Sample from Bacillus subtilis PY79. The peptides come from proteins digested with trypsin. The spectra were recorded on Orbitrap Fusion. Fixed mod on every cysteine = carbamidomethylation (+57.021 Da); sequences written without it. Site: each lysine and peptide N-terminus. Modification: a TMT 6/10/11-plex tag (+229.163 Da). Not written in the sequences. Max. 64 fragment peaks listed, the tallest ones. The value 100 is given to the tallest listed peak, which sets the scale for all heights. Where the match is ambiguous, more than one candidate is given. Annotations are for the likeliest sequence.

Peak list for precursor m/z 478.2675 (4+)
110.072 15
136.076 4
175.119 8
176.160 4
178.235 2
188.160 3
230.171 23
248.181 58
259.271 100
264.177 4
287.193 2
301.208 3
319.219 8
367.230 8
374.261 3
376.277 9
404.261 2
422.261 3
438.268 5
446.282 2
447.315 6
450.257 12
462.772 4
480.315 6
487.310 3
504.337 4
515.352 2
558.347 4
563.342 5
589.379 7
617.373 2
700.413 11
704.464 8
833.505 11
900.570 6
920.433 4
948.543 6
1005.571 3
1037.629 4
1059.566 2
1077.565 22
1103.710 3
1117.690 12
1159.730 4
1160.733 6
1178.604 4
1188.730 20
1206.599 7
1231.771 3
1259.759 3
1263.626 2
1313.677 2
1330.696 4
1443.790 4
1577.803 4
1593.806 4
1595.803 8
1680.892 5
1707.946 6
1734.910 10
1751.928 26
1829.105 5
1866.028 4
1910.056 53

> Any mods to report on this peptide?
No, there is none to report.

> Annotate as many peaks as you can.
1910.056 -> prec, 230.171 -> whole tag, 1077.565 -> b7, 450.257 -> b2, 833.505 -> y5, 704.464 -> y4, 175.119 -> y1, 1206.599 -> b8, 948.543 -> y6, 563.342 -> b3, 1178.604 -> a8, 1330.696 -> y9-NH3, 136.076 -> imm Y, 1443.790 -> y10-NH3, 422.261 -> a2, 1059.566 -> y7-H2O, 287.193 -> b1, 515.352 -> y2-NH3

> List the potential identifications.
- GYLNREDETAKR, almost certain